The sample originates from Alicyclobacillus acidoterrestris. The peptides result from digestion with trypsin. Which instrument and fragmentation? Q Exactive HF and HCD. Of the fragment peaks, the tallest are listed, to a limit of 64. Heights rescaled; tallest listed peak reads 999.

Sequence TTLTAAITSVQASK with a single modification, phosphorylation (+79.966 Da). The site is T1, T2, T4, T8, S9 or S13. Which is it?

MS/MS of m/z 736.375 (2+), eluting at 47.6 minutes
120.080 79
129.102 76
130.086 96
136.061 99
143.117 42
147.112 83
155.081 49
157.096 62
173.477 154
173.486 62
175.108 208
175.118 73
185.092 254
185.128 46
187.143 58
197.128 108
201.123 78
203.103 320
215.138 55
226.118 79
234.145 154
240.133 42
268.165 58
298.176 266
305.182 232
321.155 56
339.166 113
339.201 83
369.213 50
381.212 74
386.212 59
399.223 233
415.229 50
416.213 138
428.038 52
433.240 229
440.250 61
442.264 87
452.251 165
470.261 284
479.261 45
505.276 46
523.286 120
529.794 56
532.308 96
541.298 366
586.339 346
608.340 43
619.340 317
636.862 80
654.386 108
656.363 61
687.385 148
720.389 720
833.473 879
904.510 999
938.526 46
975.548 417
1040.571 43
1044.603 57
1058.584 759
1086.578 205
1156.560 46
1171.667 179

A fit to b2 at 203.103 and y11 at 1156.560 is obtained with T4 and not with T2. The assignment to T4 agrees with b2 at 203.103 and y11 at 1156.560, while the assignment to T1 does not. The site that agrees with y7 at 720.389, y8 at 833.473 and y9 at 904.510 is T4 and not T8. T4 is the modified position, so the peptide reads TTLT[Phospho]AAITSVQASK.

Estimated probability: 99%
Matched peaks:
- y9, 904.510
- y8, 833.473
- y11-98, 1058.584
- y7, 720.389
- y10, 975.548
- b6-98, 541.298
- y12-98^2, 586.339
- b2, 203.103
- y6, 619.340
- b5-98, 470.261
- b3-18, 298.176
- b2-18, 185.092
- b4-98, 399.223
- y3, 305.182
- y4, 433.240
- a2, 175.108
- y12-98, 1171.667
- y2, 234.145
- prec-98^2, 687.385
- y4-17, 416.213
- int(TL-18), 197.128
- b7-98, 654.386
- y1-17, 130.086
- y5, 532.308
- y1, 147.112
- y13-98^2, 636.862
- y1-18, 129.102
- int(TL-28), 187.143
- y11-98^2, 529.794
- int(TL), 215.138
- y4-18, 415.229
- int(AI), 185.128
- y11, 1156.560